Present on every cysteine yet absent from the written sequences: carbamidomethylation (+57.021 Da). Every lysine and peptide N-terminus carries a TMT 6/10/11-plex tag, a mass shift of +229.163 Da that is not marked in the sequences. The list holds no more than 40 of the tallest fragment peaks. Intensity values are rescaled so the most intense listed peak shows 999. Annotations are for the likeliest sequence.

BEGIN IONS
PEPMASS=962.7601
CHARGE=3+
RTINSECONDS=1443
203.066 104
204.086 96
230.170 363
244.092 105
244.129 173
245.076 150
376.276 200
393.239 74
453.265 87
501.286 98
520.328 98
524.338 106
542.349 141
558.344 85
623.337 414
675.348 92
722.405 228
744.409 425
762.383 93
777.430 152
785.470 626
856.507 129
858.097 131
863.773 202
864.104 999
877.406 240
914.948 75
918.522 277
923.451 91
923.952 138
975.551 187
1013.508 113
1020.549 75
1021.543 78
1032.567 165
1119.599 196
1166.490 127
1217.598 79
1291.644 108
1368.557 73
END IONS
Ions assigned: 244.129: y3+, 785.470: y6+, 393.239: y6++, 856.507: y7+, 501.286: b3+, 675.348: b5+, 762.383: b6+, 877.406: b7+, 1166.490: b10+, 1368.557: b12+, 524.338: internal-PSK-H2O, 542.349: internal-PSK, 230.170: whole tag
Top hit: AAESSSDSSDSDSSEDDEAPSKPAG
Assignment confidence: fairly high
Modifications: only the fixed ones | Chemical formula: C108[13C]8H182N28[15N]2O55 | Bond coverage: 9 of 24 | Protein: Nucleolar and coiled-body phosphoprotein 1 (NOLC1, Q14978) | Location: 358-382 | Taxon: Homo sapiens | Termini: one end was not made by the enzyme | Residues whose order the peaks leave open: A1-E3, S8-D10, S11-D12, S13-E18, P20-K22, P23-G25

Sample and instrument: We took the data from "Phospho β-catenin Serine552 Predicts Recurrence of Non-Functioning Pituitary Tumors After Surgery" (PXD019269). Biological source: Homo sapiens. Recorded for this sample: material: pituitary tumour tissue; clinical group: non-functioning pituitary tumour; extract: TiO2 phosphopeptide enrichment; tmt channels: non-invasive/non-recurrent (126), invasive (127, 129), recurrent (130); fraction: bRPLC fraction 2. Proteolysis: trypsin. Recorded with HCD fragmentation (instrument: LTQ Orbitrap).